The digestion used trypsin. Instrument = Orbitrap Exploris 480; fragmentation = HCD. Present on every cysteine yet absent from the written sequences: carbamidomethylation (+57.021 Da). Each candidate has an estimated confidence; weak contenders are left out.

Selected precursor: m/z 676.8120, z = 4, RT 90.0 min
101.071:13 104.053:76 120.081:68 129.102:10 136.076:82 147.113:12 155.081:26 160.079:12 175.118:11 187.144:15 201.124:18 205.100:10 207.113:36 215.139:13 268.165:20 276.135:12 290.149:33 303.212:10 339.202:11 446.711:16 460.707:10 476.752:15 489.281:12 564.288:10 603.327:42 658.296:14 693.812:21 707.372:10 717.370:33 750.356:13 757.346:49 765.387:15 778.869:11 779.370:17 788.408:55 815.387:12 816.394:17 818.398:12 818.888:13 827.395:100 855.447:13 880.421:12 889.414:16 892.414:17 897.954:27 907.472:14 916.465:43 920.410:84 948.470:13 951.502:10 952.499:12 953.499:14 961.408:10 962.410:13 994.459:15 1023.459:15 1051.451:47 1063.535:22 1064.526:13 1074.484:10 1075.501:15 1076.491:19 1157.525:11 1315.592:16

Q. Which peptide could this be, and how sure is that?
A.
1) DLDREQYMPGLAGTYNDFEADRK - 99%

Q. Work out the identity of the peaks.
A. 101.071: imm. Q, 104.053: imm. M, 120.081: imm. F, 129.102: y1-H2O, 136.076: imm. Y, 147.113: y1, 155.081: internal-PG, 201.124: a2, 268.165: internal-PGL, 303.212: y2, 339.202: internal-PGLA, 460.707: b7++, 489.281: y4, 658.296: y11++, 693.812: y12++, 750.356: y13++, 757.346: b6, 765.387: y6, 778.869: y14++, 779.370: y14++ isotope, 818.398: y15-H2O++, 818.888: y15-NH3++, 827.395: y15++, 880.421: y7, 892.414: a7, 920.410: b7, 961.408: b17-H2O++, 994.459: y8, 1023.459: a8, 1051.451: b8, 1157.525: y9, 1315.592: y11

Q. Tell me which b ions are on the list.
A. b6, b7 and b8.

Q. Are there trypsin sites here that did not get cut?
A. The peptide has 2, after R4 and R22.

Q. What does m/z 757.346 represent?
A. That peak, m/z 757.346, is b6: the first 6 residues (DLDREQ), charge 1+.

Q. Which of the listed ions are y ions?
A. y1, y2, y4, y6, y7, y8, y9, y11, y12, y13, y14 and y15.